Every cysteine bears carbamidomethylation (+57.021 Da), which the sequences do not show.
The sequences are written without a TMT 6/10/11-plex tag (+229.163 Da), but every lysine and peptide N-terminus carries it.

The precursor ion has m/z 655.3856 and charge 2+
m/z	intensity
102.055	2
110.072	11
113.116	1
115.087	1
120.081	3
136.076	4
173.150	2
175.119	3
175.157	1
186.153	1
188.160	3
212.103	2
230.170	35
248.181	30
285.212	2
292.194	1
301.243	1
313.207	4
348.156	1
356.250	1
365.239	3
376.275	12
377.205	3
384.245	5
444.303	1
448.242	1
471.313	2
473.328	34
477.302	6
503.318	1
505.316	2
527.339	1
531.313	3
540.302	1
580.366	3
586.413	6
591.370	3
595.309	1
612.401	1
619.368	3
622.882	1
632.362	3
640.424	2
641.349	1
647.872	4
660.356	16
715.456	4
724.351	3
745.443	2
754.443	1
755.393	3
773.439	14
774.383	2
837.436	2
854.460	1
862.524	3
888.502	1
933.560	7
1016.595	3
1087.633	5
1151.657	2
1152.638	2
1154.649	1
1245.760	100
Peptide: M(+15.99)AFELPK (99%)
Chemical formula: C55[13C]8H102N10[15N]2O15S; Calculated monoisotopic mass: 1308.7517 Da; Protein's organism: Staphylococcus aureus; Measured neutral mass: 1308.757 Da
Peak labels:
102.055	2	E immonium
110.072	11	?
113.116	1	?
115.087	1	?
120.081	3	F immonium
136.076	4	?
173.150	2	?
175.119	3	?
175.157	1	?
186.153	1	?
188.160	3	?
212.103	2	?
230.170	35	cleaved tag
248.181	30	?
285.212	2	?
292.194	1	?
301.243	1	?
313.207	4	?
348.156	1	int. AFE
356.250	1	?
365.239	3	?
376.275	12	y1
377.205	3	b1
384.245	5	b2-64
444.303	1	?
448.242	1	b2
471.313	2	?
473.328	34	y2
477.302	6	?
503.318	1	?
505.316	2	?
527.339	1	?
531.313	3	b3-64
540.302	1	?
580.366	3	?
586.413	6	y3
591.370	3	?
595.309	1	b3
612.401	1	?
619.368	3	?
622.882	1	?
632.362	3	?
640.424	2	?
641.349	1	?
647.872	4	?
660.356	16	b4-64
715.456	4	y4
724.351	3	b4
745.443	2	?
754.443	1	?
755.393	3	?
773.439	14	b5-64
774.383	2	?
837.436	2	b5
854.460	1	?
862.524	3	y5
888.502	1	?
933.560	7	y6
1016.595	3	?
1087.633	5	?
1151.657	2	?
1152.638	2	?
1154.649	1	?
1245.760	100	?

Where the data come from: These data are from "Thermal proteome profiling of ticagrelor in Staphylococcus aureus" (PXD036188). Species of origin: Staphylococcus aureus. Sample details: tmt mix: ticagrelor doses and temperatures (2D thermal proteome profiling). Cleavage enzyme: trypsin. MS used: Q Exactive.